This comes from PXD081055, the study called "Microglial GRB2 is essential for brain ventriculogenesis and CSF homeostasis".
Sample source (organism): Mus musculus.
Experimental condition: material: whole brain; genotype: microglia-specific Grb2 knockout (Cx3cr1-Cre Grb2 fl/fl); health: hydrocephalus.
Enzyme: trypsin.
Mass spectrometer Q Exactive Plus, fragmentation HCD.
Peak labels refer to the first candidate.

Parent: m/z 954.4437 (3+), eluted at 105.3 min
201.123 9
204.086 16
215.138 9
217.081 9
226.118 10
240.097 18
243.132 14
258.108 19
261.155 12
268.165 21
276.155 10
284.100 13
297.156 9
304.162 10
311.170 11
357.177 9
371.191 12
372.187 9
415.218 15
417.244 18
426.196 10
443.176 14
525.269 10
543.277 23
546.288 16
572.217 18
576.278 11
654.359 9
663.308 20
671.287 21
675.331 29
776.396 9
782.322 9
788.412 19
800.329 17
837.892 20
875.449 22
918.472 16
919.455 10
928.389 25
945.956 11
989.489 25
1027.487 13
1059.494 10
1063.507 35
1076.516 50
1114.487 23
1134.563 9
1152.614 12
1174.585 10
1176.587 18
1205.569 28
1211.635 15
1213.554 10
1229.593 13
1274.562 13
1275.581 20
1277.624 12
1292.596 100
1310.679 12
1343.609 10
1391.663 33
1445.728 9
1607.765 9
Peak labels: y2 = 304.162; y3 = 417.244; y4 = 546.288; y5 = 675.331; y6 = 788.412; y7 = 875.449; y8 = 989.489; y9 = 1076.516; y10 = 1205.569; y11 = 1292.596; y12 = 1391.663; b4 = 415.218; b5 = 543.277; b10 = 1114.487; b11 = 1213.554; y9-NH3 = 1059.494; y11-NH3 = 1275.581; b3-H2O = 268.165; b5-H2O = 525.269; internal SI = 201.123; internal TL = 215.138; internal TD = 217.081; internal QP = 226.118; internal EQ-H2O = 240.097; internal LE = 243.132; internal EQ = 258.108; internal VEQ = 357.177; internal LEQ = 371.191; internal PETD = 443.176; internal PETDE = 572.217; internal PETDEV = 671.287
Proposed peptide: ATLEQPETDEVEQVSESNSIEELER
ID confidence: 0.99
Alternatives: -
Modified residues: none
Chemical formula: C117H189N31O52
Precursor mass error: -0.2 ppm
Cleavages seen: 15 of 24
From protein: STE20-like serine/threonine-protein kinase (Slk, O54988)
Species: Mus musculus
Residues whose order the peaks leave open: A1-E4, P6-E10, E12-Q13, E24-R25